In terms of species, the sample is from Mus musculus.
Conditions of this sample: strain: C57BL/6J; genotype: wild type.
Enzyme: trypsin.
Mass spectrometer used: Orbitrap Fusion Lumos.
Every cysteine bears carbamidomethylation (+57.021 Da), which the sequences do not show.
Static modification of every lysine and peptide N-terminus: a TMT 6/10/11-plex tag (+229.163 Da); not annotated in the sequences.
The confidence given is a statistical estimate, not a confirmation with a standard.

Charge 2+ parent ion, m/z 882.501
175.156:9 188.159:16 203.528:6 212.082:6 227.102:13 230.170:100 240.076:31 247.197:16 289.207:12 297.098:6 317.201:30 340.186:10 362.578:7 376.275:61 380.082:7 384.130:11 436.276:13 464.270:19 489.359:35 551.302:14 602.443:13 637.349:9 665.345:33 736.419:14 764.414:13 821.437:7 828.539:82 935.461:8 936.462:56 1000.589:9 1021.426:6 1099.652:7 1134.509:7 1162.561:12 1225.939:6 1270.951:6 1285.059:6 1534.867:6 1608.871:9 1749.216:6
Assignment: SFSNVGDPEIIK - confident, 99%
Modified residues: only the fixed ones | Molecular formula: C74[13C]8H132N16[15N]2O24 | Calculated mass: 1762.9871 Da | Explained intensity: 76% | Cleavages seen: 10 of 11 | Precursor neutral mass: 1762.987 Da | Stretches of unproven order: P8-E9
Peak identities: int. PE at 227.102, tag ion at 230.170, a(1) at 289.207, b(1) at 317.201, int. PEI at 340.186, y(1) at 376.275, a(2) at 436.276, b(2) at 464.270, y(2) at 489.359, b(3) at 551.302, y(3) at 602.443, a(4) at 637.349, b(4) at 665.345, a(5) at 736.419, b(5) at 764.414, b(6) at 821.437, y(5) at 828.539, b(7) at 936.462, y(7) at 1000.589, y(8) at 1099.652, b(9) at 1162.561